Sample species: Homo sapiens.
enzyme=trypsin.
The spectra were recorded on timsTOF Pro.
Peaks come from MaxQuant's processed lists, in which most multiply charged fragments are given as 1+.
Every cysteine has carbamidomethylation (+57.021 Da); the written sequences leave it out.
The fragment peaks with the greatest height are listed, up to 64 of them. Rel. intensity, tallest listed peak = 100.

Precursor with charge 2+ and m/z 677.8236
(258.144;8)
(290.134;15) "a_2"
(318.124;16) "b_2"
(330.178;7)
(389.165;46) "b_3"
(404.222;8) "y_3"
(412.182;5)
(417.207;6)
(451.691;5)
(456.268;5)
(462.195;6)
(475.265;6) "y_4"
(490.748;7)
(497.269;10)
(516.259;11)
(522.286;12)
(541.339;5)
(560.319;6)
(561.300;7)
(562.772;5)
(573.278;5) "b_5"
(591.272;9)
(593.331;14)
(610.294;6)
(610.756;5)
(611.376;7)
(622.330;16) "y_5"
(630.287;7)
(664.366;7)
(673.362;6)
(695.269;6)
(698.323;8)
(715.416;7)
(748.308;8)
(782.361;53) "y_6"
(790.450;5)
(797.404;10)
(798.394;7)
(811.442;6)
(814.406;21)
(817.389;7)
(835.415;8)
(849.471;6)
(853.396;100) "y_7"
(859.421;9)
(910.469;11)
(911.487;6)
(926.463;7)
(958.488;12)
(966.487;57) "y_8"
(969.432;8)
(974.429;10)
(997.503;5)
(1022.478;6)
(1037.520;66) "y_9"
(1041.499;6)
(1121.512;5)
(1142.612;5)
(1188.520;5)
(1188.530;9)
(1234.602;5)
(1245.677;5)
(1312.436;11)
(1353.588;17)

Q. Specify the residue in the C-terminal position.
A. Residue: arginine (R).

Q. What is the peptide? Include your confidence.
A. MWAIACFATQR (secure, 99%)

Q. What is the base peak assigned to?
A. m/z: 853.396 | Ion: y_7 | Description: the last 7 residues (ACFATQR), charge 1+

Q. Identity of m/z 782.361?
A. The m/z 782.361 peak is y_6, meaning the last 6 residues (CFATQR), charge 1+.

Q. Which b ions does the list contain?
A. b2, b3 and b5.

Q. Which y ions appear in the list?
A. y3, y4, y5, y6, y7, y8 and y9.